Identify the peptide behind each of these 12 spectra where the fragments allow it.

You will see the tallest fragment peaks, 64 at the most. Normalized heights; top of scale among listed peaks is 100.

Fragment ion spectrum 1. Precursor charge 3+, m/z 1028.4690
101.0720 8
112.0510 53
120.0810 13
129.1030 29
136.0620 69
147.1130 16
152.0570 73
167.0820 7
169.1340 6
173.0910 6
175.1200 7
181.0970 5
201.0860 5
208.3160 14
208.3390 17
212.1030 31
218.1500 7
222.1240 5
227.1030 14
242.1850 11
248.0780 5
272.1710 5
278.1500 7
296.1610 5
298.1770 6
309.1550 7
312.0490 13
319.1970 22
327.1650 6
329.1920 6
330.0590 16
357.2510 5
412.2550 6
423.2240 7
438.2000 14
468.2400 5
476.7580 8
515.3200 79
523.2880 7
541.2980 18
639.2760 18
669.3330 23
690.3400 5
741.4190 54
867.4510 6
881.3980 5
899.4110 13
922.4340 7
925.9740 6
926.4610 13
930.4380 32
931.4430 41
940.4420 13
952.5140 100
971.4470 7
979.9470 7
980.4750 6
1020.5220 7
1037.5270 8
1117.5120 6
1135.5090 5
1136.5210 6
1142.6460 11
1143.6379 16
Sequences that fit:
- KLS[Phospho]TEPTQST[Phospho]PPTTAESSQPNPEPVTAK (prob. 35%)
- KLST[Phospho]EPTQST[Phospho]PPTTAESSQPNPEPVTAK (prob. 15%)
- KLS[Phospho]TEPTQS[Phospho]TPPTTAESSQPNPEPVTAK (prob. 15%)
- KLST[Phospho]EPTQS[Phospho]TPPTTAESSQPNPEPVTAK (prob. 5%)
Observed mass: 3082.385 Da
Ion assignments (first sequence): 147.1130 = y1 +K | 218.1500 = y2 +A | 319.1970 = y3 +T | 515.3200 = y5 +PV | 741.4190 = y7 +PE | 952.5140 = y9 +PN | 476.7580 = y9^2 | 925.9740 = y18^2 | 242.1850 = b2 +KL | 639.2760 = b5 +S[Phospho]TE | 129.1030 = y1-18 | 468.2400 = y9-17^2 | 412.2550 = b4-98 | 541.2980 = b5-98 | 867.4510 = b8-98 | 1135.5090 = b10-98 | 278.1500 = PPT-18 internal | 296.1610 = PPT internal | 298.1770 = PVT internal | 309.1550 = PNP internal | 327.1650 = PTQ internal | 423.2240 = PEPV internal | 438.2000 = PNPE internal | 101.0720 = immonium Q | 1136.5210 = b10-98 isotope

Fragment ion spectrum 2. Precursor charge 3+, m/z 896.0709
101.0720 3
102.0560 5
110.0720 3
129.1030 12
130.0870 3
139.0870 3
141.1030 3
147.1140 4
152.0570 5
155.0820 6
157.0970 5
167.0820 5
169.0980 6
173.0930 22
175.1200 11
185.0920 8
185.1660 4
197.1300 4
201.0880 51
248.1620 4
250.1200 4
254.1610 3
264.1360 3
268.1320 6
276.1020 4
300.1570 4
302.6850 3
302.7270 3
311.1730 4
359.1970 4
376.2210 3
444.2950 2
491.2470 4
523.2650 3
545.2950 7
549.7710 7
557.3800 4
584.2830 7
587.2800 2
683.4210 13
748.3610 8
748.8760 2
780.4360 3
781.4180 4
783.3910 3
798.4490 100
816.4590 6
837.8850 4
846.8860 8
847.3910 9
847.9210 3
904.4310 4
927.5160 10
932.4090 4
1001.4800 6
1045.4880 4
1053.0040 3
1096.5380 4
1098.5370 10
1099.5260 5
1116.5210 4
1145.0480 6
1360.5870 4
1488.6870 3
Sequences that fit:
- AEVPSTTEATLKDEALS[Phospho]DQEDQTK (prob. 99%)
Calculated monoisotopic mass: 2685.1906 Da; Bond coverage: 6 of 23; Source protein: AMP-activated protein kinase glycogen-binding domain-containing protein (NCU06247, Q7SBR0); Observed mass: 2685.191 Da
Ion assignments: 147.1140 = y1 +K | 248.1620 = y2 +T | 376.2210 = y3 +Q | 491.2470 = y4 +D | 201.0880 = b2 +AE | 300.1570 = b3 +V | 129.1030 = y1-18 | 130.0870 = y1-17 | 359.1970 = y3-17 | 932.4090 = y8-98 | 1045.4880 = y9-98 | 1116.5210 = y10-98 | 1360.5870 = y12-98 | 1488.6870 = y13-98 | 1053.0040 = y19-98^2 | 1145.0480 = y21-98^2 | 173.0930 = a2 | 101.0720 = immonium Q | 102.0560 = immonium E

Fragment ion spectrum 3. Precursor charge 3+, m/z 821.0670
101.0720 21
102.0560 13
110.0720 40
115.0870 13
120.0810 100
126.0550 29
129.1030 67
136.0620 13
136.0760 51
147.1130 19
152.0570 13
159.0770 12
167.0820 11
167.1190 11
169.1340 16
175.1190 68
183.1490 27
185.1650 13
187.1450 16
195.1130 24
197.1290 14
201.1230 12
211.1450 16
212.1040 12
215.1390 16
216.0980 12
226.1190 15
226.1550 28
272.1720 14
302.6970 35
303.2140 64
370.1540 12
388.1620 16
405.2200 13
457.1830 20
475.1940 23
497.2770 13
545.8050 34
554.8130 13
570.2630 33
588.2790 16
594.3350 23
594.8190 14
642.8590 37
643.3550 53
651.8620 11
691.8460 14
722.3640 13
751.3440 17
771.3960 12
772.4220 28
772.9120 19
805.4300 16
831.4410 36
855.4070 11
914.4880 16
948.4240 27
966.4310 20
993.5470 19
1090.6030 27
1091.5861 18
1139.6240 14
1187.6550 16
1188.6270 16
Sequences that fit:
- SYHSIYSQIPPPPLAS[Phospho]PQDKR (prob. 99%)
Calculated monoisotopic mass: 2460.1839 Da; Bond coverage: 9 of 20; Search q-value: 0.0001; Source protein: RTA1-domain-containing protein (NCU03863, Q7RW71); Observed mass: 2460.179 Da
Ion assignments: 175.1190 = y1 +R | 303.2140 = y2 +K | 643.3550 = y5 +PQD | 691.8460 = y12^2 | 388.1620 = b3 +SYH | 475.1940 = b4 +S | 588.2790 = b5 +I | 751.3440 = b6 +Y | 966.4310 = b8 +SQ | 993.5470 = y9-98 | 497.2770 = y9-98^2 | 1090.6030 = y10-98 | 545.8050 = y10-98^2 | 1187.6550 = y11-98 | 594.3350 = y11-98^2 | 642.8590 = y12-98^2 | 370.1540 = b3-18 | 457.1830 = b4-18 | 570.2630 = b5-18 | 948.4240 = b8-18 | 167.1190 = PP-28 internal | 183.1490 = IP-28 internal | 195.1130 = PP internal | 201.1230 = SI internal | 211.1450 = IP internal | 216.0980 = SQ internal | 226.1190 = PQ internal | 101.0720 = immonium Q | 110.0720 = immonium H | 136.0760 = immonium Y

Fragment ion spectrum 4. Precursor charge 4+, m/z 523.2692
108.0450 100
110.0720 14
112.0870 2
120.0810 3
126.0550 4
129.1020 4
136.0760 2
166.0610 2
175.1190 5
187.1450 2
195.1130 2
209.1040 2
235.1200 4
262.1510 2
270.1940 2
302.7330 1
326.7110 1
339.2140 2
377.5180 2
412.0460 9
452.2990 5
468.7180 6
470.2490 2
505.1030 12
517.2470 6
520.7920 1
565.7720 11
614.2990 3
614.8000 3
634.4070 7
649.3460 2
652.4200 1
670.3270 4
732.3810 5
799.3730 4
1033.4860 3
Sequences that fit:
- RIS[Phospho]LVTIPPPHEAEAHSR (prob. 99%)
Calculated monoisotopic mass: 2089.0470 Da; Bond coverage: 11 of 17; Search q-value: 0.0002; Source protein: Uncharacterized protein (NCU09824, V5INM4); Observed mass: 2089.048 Da
Ion assignments: 175.1190 = y1 +R | 262.1510 = y2 +S | 470.2490 = y4 +AH | 670.3270 = y6 +AE | 799.3730 = y7 +E | 468.7180 = y8^2 +H | 1033.4860 = y9 +P | 517.2470 = y9^2 | 565.7720 = y10^2 +P | 377.5180 = y10^3 | 614.2990 = y11^2 +P | 270.1940 = b2 +RI | 649.3460 = b5 +S[Phospho]LV | 339.2140 = b3-98 | 452.2990 = b4-98 | 652.4200 = b6-98 | 732.3810 = b6-18 | 326.7110 = b6-98^2 | 110.0720 = immonium H | 112.0870 = immonium R-17 | 614.8000 = y11^2 isotope

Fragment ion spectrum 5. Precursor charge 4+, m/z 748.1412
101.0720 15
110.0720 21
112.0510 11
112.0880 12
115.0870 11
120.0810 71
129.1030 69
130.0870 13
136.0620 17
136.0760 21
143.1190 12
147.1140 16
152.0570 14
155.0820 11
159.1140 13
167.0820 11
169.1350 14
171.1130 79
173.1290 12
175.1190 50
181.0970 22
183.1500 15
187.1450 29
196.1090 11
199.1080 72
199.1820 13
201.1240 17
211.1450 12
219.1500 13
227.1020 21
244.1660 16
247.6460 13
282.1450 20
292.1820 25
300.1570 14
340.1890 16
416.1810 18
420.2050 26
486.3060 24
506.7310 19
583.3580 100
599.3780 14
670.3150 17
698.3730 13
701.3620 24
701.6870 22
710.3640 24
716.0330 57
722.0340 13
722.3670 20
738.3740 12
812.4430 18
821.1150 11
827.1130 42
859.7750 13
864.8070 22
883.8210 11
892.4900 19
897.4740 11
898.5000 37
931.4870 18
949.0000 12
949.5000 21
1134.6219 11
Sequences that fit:
- TPTIS[Phospho]LTRPTETSRPVTATSQTPPLTR (prob. 15%)
- TPTISLTRPTETSRPVTATSQT[Phospho]PPLTR (prob. 10%)
- TPTISLTRPT[Phospho]ETSRPVTATSQTPPLTR (prob. 5%)
- TPTISLTRPTETSRPVTATS[Phospho]QTPPLTR (prob. 5%)
Observed mass: 2988.536 Da
Ion assignments (first sequence): 175.1190 = y1 +R | 486.3060 = y4 +PLT | 583.3580 = y5 +P | 292.1820 = y5^2 | 859.7750 = y23^3 | 897.4740 = y24^3 +I | 199.1080 = b2 +TP | 300.1570 = b3 +T | 181.0970 = b2-18 | 282.1450 = b3-18 | 171.1130 = a2 | 101.0720 = immonium Q | 112.0880 = immonium R-17

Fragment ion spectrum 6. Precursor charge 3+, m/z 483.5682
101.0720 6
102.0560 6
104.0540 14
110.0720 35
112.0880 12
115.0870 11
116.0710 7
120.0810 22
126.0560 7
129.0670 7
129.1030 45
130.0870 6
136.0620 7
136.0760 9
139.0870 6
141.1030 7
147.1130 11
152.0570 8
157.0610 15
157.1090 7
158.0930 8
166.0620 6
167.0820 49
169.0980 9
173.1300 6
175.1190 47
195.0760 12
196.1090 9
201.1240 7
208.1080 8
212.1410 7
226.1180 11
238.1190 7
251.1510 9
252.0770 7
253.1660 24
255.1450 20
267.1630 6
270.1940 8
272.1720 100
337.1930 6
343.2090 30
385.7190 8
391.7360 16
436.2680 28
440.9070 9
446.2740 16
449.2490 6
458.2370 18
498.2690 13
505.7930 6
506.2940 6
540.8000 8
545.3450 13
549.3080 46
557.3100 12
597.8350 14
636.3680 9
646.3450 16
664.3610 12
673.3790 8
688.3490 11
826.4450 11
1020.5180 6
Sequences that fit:
- SS[Phospho]PSLDRKPEPR (prob. 80%)
- S[Phospho]SPSLDRKPEPR (prob. 20%)
Source protein: Kinase (NCU03546, Q1K5C9); Observed mass: 1447.683 Da
Ion assignments (first sequence): 175.1190 = y1 +R | 272.1720 = y2 +P | 498.2690 = y4 +PE | 391.7360 = y6^2 +RK | 449.2490 = y7^2 +D | 505.7930 = y8^2 +L | 549.3080 = y9^2 +S | 597.8350 = y10^2 +P | 157.1090 = y1-18 | 158.0930 = y1-17 | 255.1450 = y2-17 | 540.8000 = y9-17^2 | 157.0610 = b2-98 | 102.0560 = immonium E | 112.0880 = immonium R-17 | 506.2940 = y8^2 isotope

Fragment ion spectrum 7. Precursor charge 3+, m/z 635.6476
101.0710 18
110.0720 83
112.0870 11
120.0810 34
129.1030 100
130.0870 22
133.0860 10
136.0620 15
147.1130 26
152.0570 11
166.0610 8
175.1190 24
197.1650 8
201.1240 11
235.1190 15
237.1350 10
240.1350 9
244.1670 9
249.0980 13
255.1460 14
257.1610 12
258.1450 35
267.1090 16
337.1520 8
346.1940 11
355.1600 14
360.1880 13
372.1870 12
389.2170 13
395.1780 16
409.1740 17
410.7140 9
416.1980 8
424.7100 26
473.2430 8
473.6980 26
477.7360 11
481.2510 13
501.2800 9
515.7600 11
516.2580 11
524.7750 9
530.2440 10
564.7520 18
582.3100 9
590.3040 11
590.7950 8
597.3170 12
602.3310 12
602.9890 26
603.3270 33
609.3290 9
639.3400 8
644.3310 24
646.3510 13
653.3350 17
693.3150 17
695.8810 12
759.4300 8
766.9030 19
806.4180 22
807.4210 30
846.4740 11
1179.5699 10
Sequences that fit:
- RRS[Phospho]AEHELSLGSLNQK (prob. 99%)
Calculated monoisotopic mass: 1903.9265 Da; Bond coverage: 7 of 15; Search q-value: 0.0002; Source protein: Striatin Pro11 (ham-3, Q7SCF4); Observed mass: 1903.921 Da
Ion assignments: 147.1130 = y1 +K | 389.2170 = y3 +NQ | 646.3510 = y6 +GSL | 759.4300 = y7 +L | 846.4740 = y8 +S | 409.1740 = b6^2 | 473.6980 = b7^2 +E | 530.2440 = b8^2 +L | 129.1030 = y1-18 | 130.0870 = y1-17 | 257.1610 = y2-18 | 258.1450 = y2-17 | 372.1870 = y3-17 | 582.3100 = b5-98 | 360.1880 = b6-98^2 | 424.7100 = b7-98^2 | 481.2510 = b8-98^2 | 524.7750 = b9-98^2 | 564.7520 = b9-18^2 | 653.3350 = b12-98^2 | 693.3150 = b12-18^2 | 766.9030 = b14-98^2 | 602.9890 = precursor-98^3 | 201.1240 = LS internal | 249.0980 = EH-18 internal | 267.1090 = EH internal | 101.0710 = immonium Q | 110.0720 = immonium H | 112.0870 = immonium R-17 | 603.3270 = precursor-98^3 isotope

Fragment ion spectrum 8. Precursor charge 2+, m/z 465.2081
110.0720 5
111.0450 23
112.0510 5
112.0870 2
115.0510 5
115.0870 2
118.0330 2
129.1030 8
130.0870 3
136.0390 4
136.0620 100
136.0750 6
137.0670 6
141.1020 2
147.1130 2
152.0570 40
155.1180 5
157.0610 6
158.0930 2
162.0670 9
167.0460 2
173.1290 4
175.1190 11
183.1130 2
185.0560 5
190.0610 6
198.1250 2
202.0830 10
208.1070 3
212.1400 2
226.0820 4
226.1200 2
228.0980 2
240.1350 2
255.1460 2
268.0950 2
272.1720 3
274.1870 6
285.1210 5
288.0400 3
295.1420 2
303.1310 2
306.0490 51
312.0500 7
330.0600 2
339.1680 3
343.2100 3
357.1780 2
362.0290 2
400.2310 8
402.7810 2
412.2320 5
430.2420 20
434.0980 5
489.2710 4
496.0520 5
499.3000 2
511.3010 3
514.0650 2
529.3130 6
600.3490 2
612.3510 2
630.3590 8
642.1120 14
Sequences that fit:
- SNTVSS[Phospho]VR (prob. 70%)
- SNTVS[Phospho]SVR (prob. 30%)
Source protein: Protein BZZ1 (NCU01161, Q1K869); Observed mass: 928.402 Da
Ion assignments (first sequence): 175.1190 = y1 +R | 274.1870 = y2 +V | 202.0830 = b2 +SN | 303.1310 = b3 +T | 158.0930 = y1-17 | 343.2100 = y3-98 | 430.2420 = y4-98 | 529.3130 = y5-98 | 630.3590 = y6-98 | 185.0560 = b2-17 | 285.1210 = b3-18 | 112.0870 = immonium R-17

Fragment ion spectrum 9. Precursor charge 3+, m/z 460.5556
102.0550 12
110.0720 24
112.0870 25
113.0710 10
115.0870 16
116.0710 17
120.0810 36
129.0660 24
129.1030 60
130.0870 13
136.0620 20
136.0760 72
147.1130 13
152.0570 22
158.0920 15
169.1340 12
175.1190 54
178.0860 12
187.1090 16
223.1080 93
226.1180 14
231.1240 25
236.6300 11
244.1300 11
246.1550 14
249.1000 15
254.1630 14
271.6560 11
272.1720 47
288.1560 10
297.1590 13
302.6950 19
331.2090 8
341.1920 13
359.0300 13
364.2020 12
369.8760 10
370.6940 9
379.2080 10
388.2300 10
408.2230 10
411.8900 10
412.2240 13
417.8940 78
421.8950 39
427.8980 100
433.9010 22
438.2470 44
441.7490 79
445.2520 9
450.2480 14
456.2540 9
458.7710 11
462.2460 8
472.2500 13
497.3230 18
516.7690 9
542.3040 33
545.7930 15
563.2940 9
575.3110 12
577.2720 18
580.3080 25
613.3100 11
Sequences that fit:
- S[Phospho]SSRPSRPNVGR (prob. 50%)
- SS[Phospho]SRPSRPNVGR (prob. 20%)
- SSS[Phospho]RPSRPNVGR (prob. 15%)
Source protein: UBX domain-containing protein 7 (NCU00771, Q7SFV8); Observed mass: 1378.645 Da
Ion assignments (first sequence): 175.1190 = y1 +R | 331.2090 = y3 +VG | 445.2520 = y4 +N | 542.3040 = y5 +P | 271.6560 = y5^2 | 441.7490 = y8^2 +PSR | 158.0920 = y1-17 | 341.1920 = y6-17^2 | 370.6940 = b7-98^2 | 427.8980 = precursor-98^3 | 438.2470 = PSRP internal | 112.0870 = immonium R-17

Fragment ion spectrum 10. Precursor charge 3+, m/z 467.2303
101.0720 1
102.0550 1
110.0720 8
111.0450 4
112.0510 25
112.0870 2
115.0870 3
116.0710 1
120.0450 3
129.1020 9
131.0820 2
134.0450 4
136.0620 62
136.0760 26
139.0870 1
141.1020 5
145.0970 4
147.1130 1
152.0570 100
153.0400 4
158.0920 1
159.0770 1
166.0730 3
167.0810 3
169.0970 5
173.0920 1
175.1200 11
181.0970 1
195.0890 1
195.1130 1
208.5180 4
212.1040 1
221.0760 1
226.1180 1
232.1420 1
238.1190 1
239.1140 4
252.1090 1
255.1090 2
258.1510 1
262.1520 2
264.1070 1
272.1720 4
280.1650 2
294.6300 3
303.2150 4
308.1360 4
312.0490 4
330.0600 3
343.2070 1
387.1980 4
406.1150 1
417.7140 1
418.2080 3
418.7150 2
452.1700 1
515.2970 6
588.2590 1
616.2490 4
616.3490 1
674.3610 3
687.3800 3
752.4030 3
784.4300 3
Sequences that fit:
- THS[Phospho]PIPATPDRK (prob. 90%)
Calculated monoisotopic mass: 1398.6657 Da; Bond coverage: 8 of 11; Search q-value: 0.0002; Source protein: von Willebrand RING finger domain-containing protein (NCU07565, Q7S1Y8); Observed mass: 1398.669 Da
Ion assignments: 147.1130 = y1 +K | 303.2150 = y2 +R | 515.2970 = y4 +PD | 258.1510 = y4^2 | 616.3490 = y5 +T | 687.3800 = y6 +A | 784.4300 = y7 +P | 239.1140 = b2 +TH | 406.1150 = b3 +S[Phospho] | 616.2490 = b5 +PI | 129.1020 = y1-18 | 308.1360 = b3-98 | 588.2590 = a5 | 110.0720 = immonium H | 112.0870 = immonium R-17

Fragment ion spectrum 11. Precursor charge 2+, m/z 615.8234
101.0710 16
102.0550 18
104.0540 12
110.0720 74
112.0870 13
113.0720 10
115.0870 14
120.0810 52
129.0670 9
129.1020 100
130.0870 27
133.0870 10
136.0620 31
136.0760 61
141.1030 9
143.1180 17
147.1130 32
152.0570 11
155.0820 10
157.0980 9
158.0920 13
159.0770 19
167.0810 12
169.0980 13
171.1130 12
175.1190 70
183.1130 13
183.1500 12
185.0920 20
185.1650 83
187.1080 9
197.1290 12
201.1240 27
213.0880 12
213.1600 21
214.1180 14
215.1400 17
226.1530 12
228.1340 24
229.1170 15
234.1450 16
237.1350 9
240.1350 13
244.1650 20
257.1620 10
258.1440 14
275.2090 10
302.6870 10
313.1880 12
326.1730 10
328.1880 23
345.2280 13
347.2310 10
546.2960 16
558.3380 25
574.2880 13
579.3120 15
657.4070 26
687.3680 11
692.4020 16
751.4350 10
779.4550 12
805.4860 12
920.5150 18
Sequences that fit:
- VLDLIS[Phospho]YISK (prob. 99%)
Calculated monoisotopic mass: 1229.6309 Da; Bond coverage: 5 of 9; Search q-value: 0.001; Source protein: Glyceraldehyde-3-phosphate dehydrogenase (gpd-1, P54118); Observed mass: 1229.632 Da
Ion assignments: 147.1130 = y1 +K | 234.1450 = y2 +S | 347.2310 = y3 +I | 213.1600 = b2 +VL | 328.1880 = b3 +D | 129.1020 = y1-18 | 130.0870 = y1-17 | 579.3120 = y5-98 | 692.4020 = y6-98 | 805.4860 = y7-98 | 920.5150 = y8-98 | 185.1650 = a2 | 136.0760 = immonium Y

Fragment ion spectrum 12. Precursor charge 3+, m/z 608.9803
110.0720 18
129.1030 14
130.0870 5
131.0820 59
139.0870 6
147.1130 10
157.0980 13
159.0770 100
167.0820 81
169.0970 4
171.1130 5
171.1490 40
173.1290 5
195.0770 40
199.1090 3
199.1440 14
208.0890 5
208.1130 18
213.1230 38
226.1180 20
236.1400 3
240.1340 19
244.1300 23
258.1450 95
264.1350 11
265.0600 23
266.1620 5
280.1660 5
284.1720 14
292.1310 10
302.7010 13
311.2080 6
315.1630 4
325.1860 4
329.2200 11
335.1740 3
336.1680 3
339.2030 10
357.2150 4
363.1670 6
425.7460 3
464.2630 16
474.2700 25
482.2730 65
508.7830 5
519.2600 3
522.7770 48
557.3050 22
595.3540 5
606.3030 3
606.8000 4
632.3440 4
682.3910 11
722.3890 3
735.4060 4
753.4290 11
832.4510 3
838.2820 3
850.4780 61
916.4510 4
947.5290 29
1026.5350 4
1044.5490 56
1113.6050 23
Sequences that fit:
- SAVVGSLPS[Phospho]PPASLPTHK (prob. 99%)
Calculated monoisotopic mass: 1823.9183 Da; Bond coverage: 12 of 17; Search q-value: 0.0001; Source protein: C2H2-type domain-containing protein (NCU00073, Q7RX77); Observed mass: 1823.919 Da
Ion assignments: 147.1130 = y1 +K | 284.1720 = y2 +H | 482.2730 = y4 +PT | 595.3540 = y5 +L | 682.3910 = y6 +S | 753.4290 = y7 +A | 850.4780 = y8 +P | 425.7460 = y8^2 | 947.5290 = y9 +P | 474.2700 = y9^2 | 606.3030 = y11^2 +PS[Phospho] | 159.0770 = b2 +SA | 258.1450 = b3 +V | 357.2150 = b4 +V | 129.1030 = y1-18 | 130.0870 = y1-17 | 266.1620 = y2-18 | 464.2630 = y4-18 | 735.4060 = y7-18 | 508.7830 = y10-98^2 | 1113.6050 = y11-98 | 557.3050 = y11-98^2 | 240.1340 = b3-18 | 339.2030 = b4-18 | 131.0820 = a2 | 329.2200 = a4 | 157.0980 = VG internal | 169.0970 = PA internal | 171.1130 = AV internal | 171.1490 = VV-28 internal | 199.1090 = PT internal | 199.1440 = VV internal | 226.1180 = VGS-18 internal | 244.1300 = VGS internal | 265.0600 = PS[Phospho] internal | 336.1680 = PTH internal | 110.0720 = immonium H | 606.8000 = y11^2 isotope

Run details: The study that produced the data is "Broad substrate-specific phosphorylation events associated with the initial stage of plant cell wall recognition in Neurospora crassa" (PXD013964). The biological source of the sample is Neurospora crassa. enzyme=trypsin. Analysis was carried out on Q Exactive.